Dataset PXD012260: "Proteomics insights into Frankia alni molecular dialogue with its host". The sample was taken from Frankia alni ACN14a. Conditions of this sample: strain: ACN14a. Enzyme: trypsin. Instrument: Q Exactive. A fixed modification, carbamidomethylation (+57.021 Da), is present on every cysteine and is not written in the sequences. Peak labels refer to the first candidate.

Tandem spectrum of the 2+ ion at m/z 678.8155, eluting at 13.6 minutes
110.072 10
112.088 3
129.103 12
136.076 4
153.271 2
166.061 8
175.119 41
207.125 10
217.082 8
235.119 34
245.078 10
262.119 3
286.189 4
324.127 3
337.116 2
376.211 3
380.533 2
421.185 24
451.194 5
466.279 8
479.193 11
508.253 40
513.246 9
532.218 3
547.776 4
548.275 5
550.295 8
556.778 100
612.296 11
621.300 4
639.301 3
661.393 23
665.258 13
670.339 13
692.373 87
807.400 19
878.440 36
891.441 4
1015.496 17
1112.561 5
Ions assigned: {"175.119": "y1+", "466.279": "y3+", "692.373": "y5+", "807.400": "y6+", "878.440": "y7+", "1015.496": "y8+", "508.253": "y8++", "1112.561": "y9+", "556.778": "y9++", "621.300": "y10++", "245.078": "b2+", "479.193": "b4+", "665.258": "b6+", "547.776": "y9-H2O++", "612.296": "y10-H2O++", "532.218": "b5-H2O+", "324.127": "b6-H2O++", "217.082": "a2+", "451.194": "a4+", "207.125": "internal-PH-CO", "235.119": "internal-PH", "421.185": "internal-PHAD", "110.072": "immonium H", "112.088": "immonium R-NH3", "136.076": "immonium Y", "548.275": "y9-H2O++ 13C"}
Peptide call: DEPHADPEKYR
Confidence in the match: confident
Alternative assignments: none found
Share of listed intensity explained: 84% | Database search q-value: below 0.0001 | Source protein: Proteasome accessory factor PafA2 (FRAAL2870, Q0RLU0) | Observed mass: 1355.616 Da